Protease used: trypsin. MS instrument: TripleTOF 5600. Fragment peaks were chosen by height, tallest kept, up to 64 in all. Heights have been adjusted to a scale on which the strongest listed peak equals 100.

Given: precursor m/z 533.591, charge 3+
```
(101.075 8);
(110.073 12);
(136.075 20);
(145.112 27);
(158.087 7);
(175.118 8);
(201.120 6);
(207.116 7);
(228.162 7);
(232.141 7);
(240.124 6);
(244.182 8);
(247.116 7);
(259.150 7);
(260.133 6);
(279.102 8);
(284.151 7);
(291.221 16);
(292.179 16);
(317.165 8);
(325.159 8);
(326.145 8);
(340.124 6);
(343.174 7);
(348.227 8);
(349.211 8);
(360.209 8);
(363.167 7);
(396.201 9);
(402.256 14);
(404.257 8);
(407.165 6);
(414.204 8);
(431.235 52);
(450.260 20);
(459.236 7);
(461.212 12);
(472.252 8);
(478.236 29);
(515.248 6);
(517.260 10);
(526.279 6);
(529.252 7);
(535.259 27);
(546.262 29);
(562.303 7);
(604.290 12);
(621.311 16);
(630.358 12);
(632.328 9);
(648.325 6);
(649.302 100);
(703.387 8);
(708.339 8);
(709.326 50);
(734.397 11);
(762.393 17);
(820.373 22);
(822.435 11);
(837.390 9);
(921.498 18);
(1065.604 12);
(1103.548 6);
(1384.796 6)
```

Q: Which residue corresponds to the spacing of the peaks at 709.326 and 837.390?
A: The gap equals 128.064 and corresponds to glutamine (Q), which has a residue mass of 128.059.

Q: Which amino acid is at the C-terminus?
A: Arginine (R)

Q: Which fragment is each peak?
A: 649.30 is b5, 431.24 is y4, 709.33 is y6, 546.26 is y5, 478.24 is b3, 535.26 is b4, 820.37 is y7-NH3, 136.08 is immonium Y, 762.39 is b6, 292.18 is b1, 621.31 is a5, 734.40 is a6, 517.26 is b4-H2O, 837.39 is y7, 175.12 is y1, 414.20 is y4-NH3, 232.14 is y2, 343.17 is y3-NH3

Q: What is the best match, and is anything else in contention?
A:
- (itraq4)-FGEGNLQYDAQGR | 0.99

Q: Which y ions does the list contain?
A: y1, y2, y4, y5, y6 and y7.

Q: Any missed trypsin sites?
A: Missed sites: 0.